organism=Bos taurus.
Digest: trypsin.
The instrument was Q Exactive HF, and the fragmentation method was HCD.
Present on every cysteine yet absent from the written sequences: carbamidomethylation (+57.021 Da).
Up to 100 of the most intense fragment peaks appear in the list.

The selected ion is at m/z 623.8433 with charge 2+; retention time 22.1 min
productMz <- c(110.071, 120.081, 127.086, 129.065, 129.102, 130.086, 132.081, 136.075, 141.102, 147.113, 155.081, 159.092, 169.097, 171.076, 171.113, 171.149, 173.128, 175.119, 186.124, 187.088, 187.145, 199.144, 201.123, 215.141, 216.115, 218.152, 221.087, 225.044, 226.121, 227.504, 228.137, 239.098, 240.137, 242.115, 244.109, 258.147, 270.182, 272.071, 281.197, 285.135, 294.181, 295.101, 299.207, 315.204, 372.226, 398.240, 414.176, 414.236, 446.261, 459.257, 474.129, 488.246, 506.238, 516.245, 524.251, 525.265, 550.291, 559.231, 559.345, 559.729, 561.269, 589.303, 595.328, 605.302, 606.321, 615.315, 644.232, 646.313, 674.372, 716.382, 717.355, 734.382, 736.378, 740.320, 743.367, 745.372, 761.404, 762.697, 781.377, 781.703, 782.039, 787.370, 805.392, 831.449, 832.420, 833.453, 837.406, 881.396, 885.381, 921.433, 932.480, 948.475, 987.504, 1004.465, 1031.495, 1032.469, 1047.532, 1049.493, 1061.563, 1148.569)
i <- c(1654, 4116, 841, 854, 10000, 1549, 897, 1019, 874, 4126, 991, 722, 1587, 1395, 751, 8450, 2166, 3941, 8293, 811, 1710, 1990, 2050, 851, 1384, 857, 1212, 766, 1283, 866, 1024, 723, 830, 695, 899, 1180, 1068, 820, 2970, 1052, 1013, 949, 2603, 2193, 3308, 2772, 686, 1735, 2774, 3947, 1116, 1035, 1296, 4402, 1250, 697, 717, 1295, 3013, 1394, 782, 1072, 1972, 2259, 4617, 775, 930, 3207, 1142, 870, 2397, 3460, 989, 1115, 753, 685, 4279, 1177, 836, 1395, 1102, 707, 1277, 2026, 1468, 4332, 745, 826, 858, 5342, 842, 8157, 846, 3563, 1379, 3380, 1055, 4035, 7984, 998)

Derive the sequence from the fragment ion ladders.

Precursor at m/z 623.8433 and 2+, hence neutral mass 1245.672 Da.

Reading the y ions from the C-terminus, with water plus a proton (19.018) as the start:
y1 147.113: +128.095 = K
y2 218.152: +71.039 = A
y3 315.204: +97.052 = P
y4 372.226: +57.022 = G
y5 459.257: +87.031 = S
y6 606.321: +147.064 = F
y7 734.382: +128.061 = Q
y8 833.453: +99.071 = V
y9 948.475: +115.022 = D
y10 1061.563: +113.088 = L/I
From the last y ion to the intact peptide (MH+): 185.12 = possibly G + K

Stepping through the b ions from the N-terminus, beginning from a proton (1.007):
b2 186.124: +185.117 = possibly G + K
b3 299.207: +113.083 = L/I
b4 414.236: +115.029 = D
b(n) 932.480: +518.244 = a stretch that the mass alone does not identify
Gap between the last b ion and the whole peptide (MH+, less water): 296.19 = a stretch that the mass alone does not identify

So far the sequence reads <185.117>LDVQFSGPAK, with masses in place of the unread parts. Each L may be isoleucine.

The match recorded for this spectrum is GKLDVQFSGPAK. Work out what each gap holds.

185.117: GK, 185.116 by calculation
Total: 1245.672 Da calculated, 1245.672 Da from the precursor.

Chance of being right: 99%
Peak annotations:
m/z 147.113: y1
m/z 218.152: y2
m/z 315.204: y3
m/z 372.226: y4
m/z 459.257: y5
m/z 606.321: y6
m/z 734.382: y7
m/z 833.453: y8
m/z 948.475: y9
m/z 1061.563: y10
m/z 595.328: y11^2
m/z 186.124: b2
m/z 299.207: b3
m/z 414.236: b4
m/z 932.480: b9
m/z 129.102: y1-18
m/z 130.086: y1-17
m/z 201.123: y2-17
m/z 589.303: y6-17
m/z 716.382: y7-18
m/z 717.355: y7-17
m/z 169.097: b2-17
m/z 281.197: b3-18
m/z 242.115: internal-SGP
m/z 120.081: imm(F)
Probably mixed in: VVQCSDLGLEK/2 at m/z 624.32, with b2 199.144, y4 446.261, y5 559.345, y6 674.372, y7 761.404, y8 921.433, y9 1049.493